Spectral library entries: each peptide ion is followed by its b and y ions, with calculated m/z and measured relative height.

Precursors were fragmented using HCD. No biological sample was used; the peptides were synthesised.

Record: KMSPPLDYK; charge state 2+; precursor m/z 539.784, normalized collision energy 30
147.113	36	y1
260.143	20	b2
310.176	88	y2
347.175	14	b3
366.700	5	y6 2+
425.203	9	y3
635.340	23	y5
654.364	3	b6
732.393	80	y6
769.391	48	b7
819.425	100	y7
932.455	9	b8
950.465	50	y8

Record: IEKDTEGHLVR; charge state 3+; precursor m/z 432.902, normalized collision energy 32
175.119	73	y1
243.134	27	b2
262.669	19	y4 2+
274.187	31	y2
291.180	20	y5 2+
387.271	63	y3
406.225	25	y7 2+
463.738	44	y8 2+
524.330	30	y4
527.786	74	y9 2+
581.352	78	y5
592.307	30	y10 2+
710.394	43	y6
811.442	56	y7
910.427	7	b8
926.469	100	y8

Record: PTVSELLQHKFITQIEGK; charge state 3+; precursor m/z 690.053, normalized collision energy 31
147.113	22	y1
199.108	100	b2
204.134	68	y2
298.176	22	b3
333.177	41	y3
385.208	5	b4
446.261	24	y4
503.272	3	b9 2+
514.251	11	b5
532.311	5	y9 2+
567.319	11	b10 2+
574.320	11	y5
600.840	8	y10 2+
627.335	19	b6
640.854	11	b11 2+
664.870	3	y11 2+
675.367	41	y6
721.412	11	y12 2+
740.419	5	b7
777.954	14	y13 2+
788.451	19	y7
842.475	3	y14 2+
868.477	11	b8
885.991	43	y15 2+
935.520	81	y8
986.049	22	y17 2+
1063.615	24	y9
1200.674	11	y10

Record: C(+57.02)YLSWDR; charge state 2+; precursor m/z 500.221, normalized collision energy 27
175.119	9	y1
290.146	5	y2
324.101	37	b2
437.185	13	b3
476.225	14	y3
524.217	1	b4
563.257	68	y4
676.341	100	y5
839.405	12	y6

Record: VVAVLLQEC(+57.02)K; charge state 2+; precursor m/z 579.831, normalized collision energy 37
147.113	11	y1
199.144	100	b2
270.181	71	b3
307.143	59	y2
369.250	6	b4
436.186	28	y3
482.334	2	b5
564.245	30	y4
677.329	49	y5
790.413	50	y6
889.481	17	y7
960.518	46	y8
1059.587	5	y9

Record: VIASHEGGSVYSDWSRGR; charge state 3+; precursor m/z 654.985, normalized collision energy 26
175.119	2	y1
213.160	23	b2
232.140	1	y2
284.197	7	b3
331.180	15	y5 2+
371.229	2	b4
508.288	4	b5
513.741	1	y8 2+
594.288	1	b12 2+
606.791	1	y10 2+
635.302	4	y11 2+
637.330	6	b6
661.353	4	y5
663.813	38	y12 2+
694.352	1	b7
728.334	38	y13 2+
788.357	2	b15 2+
796.864	35	y14 2+
840.380	32	y15 2+
863.412	1	y7
875.898	100	y16 2+
932.440	3	y17 2+
937.474	2	b10
1302.596	5	b13

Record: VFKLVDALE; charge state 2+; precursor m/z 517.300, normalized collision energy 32
148.060	100	y1
247.144	11	b2
261.145	28	y2
387.231	7	b7 2+
488.323	14	b4
587.392	14	b5
773.456	49	b7
787.456	30	y7
886.540	11	b8
934.524	8	y8

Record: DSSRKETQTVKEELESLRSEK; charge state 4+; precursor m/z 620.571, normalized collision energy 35
147.113	100	y1
203.066	17	b2
276.155	11	y2
316.690	4	y5 2+
352.172	13	b6 2+
360.206	22	y6 2+
363.187	11	y3
402.696	13	b7 2+
424.727	11	y7 2+
446.199	9	b4
449.909	7	y11 3+
463.904	7	b12 3+
466.725	11	b8 2+
481.269	22	y8 2+
482.931	6	y12 3+
506.918	6	b13 3+
516.614	4	y13 3+
517.249	6	b9 2+
519.289	15	y4
544.613	13	b14 3+
545.791	9	y9 2+
566.783	17	b10 2+
574.294	20	b5
592.983	6	y15 3+
610.312	39	y10 2+
630.831	19	b11 2+
632.373	20	y5
654.332	6	b17 3+
674.359	61	y11 2+
678.695	6	y17 3+
695.352	22	b12 2+
703.337	19	b6
706.366	9	b18 3+
719.405	80	y6
723.894	20	y12 2+
735.377	6	b19 3+
759.873	26	b13 2+
774.417	26	y13 2+
778.391	33	b20 3+
804.385	9	b7
816.415	17	b14 2+
848.447	57	y7
932.443	7	b8
953.492	9	y16 2+
961.531	15	y8
1033.491	6	b9
1090.574	9	y9
1132.559	7	b10
1219.616	11	y10

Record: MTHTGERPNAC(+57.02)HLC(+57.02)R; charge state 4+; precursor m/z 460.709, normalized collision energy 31
175.119	13	y1
224.620	3	y3 2+
233.095	13	b2
293.150	15	y4 2+
335.150	31	y2
370.154	6	b3
373.165	3	y5 2+
395.191	5	y9 3+
407.187	1	b7 2+
408.684	4	y6 2+
448.234	57	y3
455.714	2	b8 2+
457.212	37	y11 3+
464.868	2	b12 3+
465.705	2	y7 2+
471.202	4	b4
490.894	89	y12 3+
512.735	7	b9 2+
514.232	12	y8 2+
536.581	74	y13 3+
548.254	6	b10 2+
555.906	3	b14 3+
570.263	35	y14 3+
585.293	21	y4
592.282	6	y9 2+
628.269	7	b11 2+
656.804	6	y10 2+
685.314	53	y11 2+
696.798	3	b12 2+
735.838	100	y12 2+
745.323	3	y5
804.368	2	y13 2+
816.360	2	y6
930.403	1	y7
1027.456	4	y8
1255.531	1	b11

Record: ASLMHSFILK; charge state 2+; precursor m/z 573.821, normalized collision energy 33
147.113	100	y1
159.076	24	b2
260.197	60	y2
272.160	20	b3
372.724	42	y6 2+
373.281	12	y3
403.201	3	b4
438.244	28	y7 2+
494.786	26	y8 2+
520.349	22	y4
538.302	33	y9 2+
540.260	24	b5
607.381	61	y5
627.292	26	b6
744.440	96	y6
774.360	47	b7
875.481	67	y7
887.444	46	b8
988.565	12	y8
1000.528	10	b9
1075.597	4	y9

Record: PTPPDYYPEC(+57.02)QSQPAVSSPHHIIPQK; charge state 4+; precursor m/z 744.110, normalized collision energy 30
147.113	7	y1
199.108	12	b2
275.171	4	y2
372.224	78	y3
470.933	13	y13 3+
485.308	10	y4
508.240	7	b5
572.317	8	y10 2+
621.851	8	y11 2+
657.370	8	y12 2+
671.304	27	b6
705.896	100	y13 2+
714.025	32	y19 3+
768.379	5	y20 3+
769.926	2	y14 2+
813.442	16	y15 2+
834.367	72	b7
877.471	4	y16 2+
957.486	7	y17 2+
969.563	10	y8
1022.007	3	y18 2+
1056.595	5	y9
1060.462	10	b9
1070.534	8	y19 2+
1143.627	10	y10
1220.493	5	b10
1410.785	8	y13

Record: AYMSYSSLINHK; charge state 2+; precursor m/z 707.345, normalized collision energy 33
147.113	16	y1
235.108	100	b2
284.172	21	y2
366.148	10	b3
398.215	34	y3
399.727	3	y7 2+
453.180	10	b4
481.259	9	y8 2+
511.299	20	y4
524.775	10	y9 2+
590.295	18	y10 2+
624.383	10	y5
671.827	3	y11 2+
711.415	26	y6
798.447	58	y7
961.510	40	y8
1048.542	71	y9
1179.583	39	y10

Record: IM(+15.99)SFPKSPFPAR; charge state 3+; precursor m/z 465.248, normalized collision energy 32
172.108	4	y3 2+
175.119	23	y1
245.642	2	y4 2+
246.156	4	y2
261.127	19	b2
294.169	25	y5 2+
337.685	6	y6 2+
343.209	83	y3
348.159	9	b3
401.732	5	y7 2+
450.259	40	y8 2+
452.733	2	b8 2+
490.277	26	y4
495.227	8	b4
523.793	9	y9 2+
567.309	14	y10 2+
587.330	100	y5
640.826	25	y11 2+
674.362	62	y6
802.457	11	y7
807.407	3	b7
899.510	43	y8
1046.578	2	y9
1133.610	1	y10